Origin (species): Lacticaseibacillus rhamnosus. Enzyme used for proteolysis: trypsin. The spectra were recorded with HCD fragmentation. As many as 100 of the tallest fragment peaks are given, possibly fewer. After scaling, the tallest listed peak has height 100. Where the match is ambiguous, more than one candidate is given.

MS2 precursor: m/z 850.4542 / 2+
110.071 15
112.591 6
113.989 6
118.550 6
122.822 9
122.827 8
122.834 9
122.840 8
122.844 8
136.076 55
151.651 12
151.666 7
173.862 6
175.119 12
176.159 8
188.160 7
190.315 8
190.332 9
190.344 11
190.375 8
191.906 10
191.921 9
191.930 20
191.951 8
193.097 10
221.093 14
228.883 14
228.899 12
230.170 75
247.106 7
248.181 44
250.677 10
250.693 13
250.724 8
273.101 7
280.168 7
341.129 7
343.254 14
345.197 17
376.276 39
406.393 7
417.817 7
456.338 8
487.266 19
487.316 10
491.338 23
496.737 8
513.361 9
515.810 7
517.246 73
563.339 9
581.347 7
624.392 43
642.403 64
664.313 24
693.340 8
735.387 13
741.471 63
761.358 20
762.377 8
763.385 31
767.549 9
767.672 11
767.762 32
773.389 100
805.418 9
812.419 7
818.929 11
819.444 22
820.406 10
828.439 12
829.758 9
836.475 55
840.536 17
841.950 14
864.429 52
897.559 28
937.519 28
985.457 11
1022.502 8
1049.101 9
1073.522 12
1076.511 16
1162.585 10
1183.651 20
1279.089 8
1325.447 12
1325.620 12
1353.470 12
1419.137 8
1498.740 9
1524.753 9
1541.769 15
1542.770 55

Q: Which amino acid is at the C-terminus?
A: K, lysine.

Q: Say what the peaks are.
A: 230.170: cleaved tag | 517.246: b3 | 836.475: y5 | 864.429: b6 | 624.392: y3 | 376.276: y1 | 763.385: b5 | 937.519: y6 | 664.313: b4 | 819.444: y5-NH3 | 1183.651: y8 | 345.197: b1 | 1076.511: b8 | 735.387: a5

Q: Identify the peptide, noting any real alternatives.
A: [TMT6plex]-N[Deamidated]GDFVTPDFTK[TMT6plex] (99%)

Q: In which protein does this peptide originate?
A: LTA synthase family protein (CYJ91_14305, A0AAP8LUX8), residues 570 to 580; it is shared, with other genes numbering 2.

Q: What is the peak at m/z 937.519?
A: At m/z 937.519 the ion is y6, which denotes the last 6 residues (TPDFTK), charge 1+.

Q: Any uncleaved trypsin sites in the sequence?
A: It has none.